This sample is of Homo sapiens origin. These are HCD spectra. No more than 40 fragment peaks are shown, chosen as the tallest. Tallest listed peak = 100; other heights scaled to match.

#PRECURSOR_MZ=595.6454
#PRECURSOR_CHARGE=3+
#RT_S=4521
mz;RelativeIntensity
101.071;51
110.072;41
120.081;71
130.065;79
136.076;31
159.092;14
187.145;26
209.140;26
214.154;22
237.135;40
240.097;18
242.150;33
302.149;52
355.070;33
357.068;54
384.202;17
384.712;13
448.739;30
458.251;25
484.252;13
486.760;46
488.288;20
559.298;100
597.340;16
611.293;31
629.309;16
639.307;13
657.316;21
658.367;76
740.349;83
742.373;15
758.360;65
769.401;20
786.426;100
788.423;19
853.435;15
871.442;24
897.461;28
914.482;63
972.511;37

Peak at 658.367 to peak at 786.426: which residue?
The step is 128.059; glutamine (Q) has residue mass 128.059 and matches it.

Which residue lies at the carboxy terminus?
Tryptophan, symbol W.

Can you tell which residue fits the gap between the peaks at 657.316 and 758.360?
They sit 101.044 apart, and that matches threonine (T) (residue mass 101.048).

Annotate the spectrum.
{"imm Q": 101.071, "imm H": 110.072, "imm F": 120.081, "imm W": 159.092, "a2": 209.140, "int(LQ-CO)": 214.154, "b2": 237.135, "int(LQ)": 242.150, "y2": 302.149, "b3": 384.202, "y6-H2O(2+)": 384.712, "y7-H2O(2+)": 448.739, "y3": 458.251, "y4": 559.298, "b5-H2O": 639.307, "b5": 657.316, "y5": 658.367, "b6-H2O": 740.349, "b6": 758.360, "y6-NH3": 769.401, "y6": 786.426, "b7-H2O": 853.435, "b7": 871.442, "y7-NH3": 897.461, "y7": 914.482}

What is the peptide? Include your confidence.
HVFSWTLQQVTRPW
How sure: 99%

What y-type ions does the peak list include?
y2, y3, y4, y5, y6 and y7.

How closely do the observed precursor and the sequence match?
The m/z should be 595.6459 in theory, so the error is -0.8 ppm.

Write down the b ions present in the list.
b2, b3, b5, b6 and b7.